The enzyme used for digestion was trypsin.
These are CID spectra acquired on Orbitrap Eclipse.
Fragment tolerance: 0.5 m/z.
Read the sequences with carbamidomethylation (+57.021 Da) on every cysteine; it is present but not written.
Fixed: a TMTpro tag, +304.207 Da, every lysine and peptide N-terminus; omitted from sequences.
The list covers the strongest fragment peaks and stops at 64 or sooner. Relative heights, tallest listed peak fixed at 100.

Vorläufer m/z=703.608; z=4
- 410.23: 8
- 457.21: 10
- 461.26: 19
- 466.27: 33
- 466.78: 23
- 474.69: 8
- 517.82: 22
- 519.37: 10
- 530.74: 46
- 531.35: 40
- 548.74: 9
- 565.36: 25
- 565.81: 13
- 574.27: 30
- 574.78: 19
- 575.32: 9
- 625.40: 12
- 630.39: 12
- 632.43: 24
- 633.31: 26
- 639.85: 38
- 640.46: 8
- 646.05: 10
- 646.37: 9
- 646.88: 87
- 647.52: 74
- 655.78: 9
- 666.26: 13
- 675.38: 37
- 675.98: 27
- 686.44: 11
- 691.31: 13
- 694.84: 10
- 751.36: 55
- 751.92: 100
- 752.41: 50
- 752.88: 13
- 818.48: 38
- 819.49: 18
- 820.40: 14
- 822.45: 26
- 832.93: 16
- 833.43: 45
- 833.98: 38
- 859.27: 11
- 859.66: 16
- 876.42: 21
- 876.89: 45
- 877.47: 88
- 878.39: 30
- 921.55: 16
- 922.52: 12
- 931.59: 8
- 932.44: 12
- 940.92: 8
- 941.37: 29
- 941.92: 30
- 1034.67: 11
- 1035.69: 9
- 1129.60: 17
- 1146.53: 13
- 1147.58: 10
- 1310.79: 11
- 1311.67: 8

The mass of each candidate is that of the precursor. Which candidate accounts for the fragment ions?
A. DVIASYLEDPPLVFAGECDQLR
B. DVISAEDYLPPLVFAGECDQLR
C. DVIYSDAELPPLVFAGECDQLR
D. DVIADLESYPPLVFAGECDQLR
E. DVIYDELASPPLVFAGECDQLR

Option D. Per candidate, the matched b and y ions number 11 for A, 12 for B, 11 for C, 17 for D and 11 for E.

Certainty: 99%
Labelled peaks:
531.35	y4
691.31	y5
820.40	y6
877.47	y7
751.36	y13²⁺
832.93	y14²⁺
876.89	y15²⁺
940.92	y16²⁺
519.37	b2
632.43	b3
818.48	b5
931.59	b6
1310.79	b9
859.27	b13²⁺
1129.60	b8-H2O
819.49	b5 isotope
878.39	y7 isotope
1311.67	b9 isotope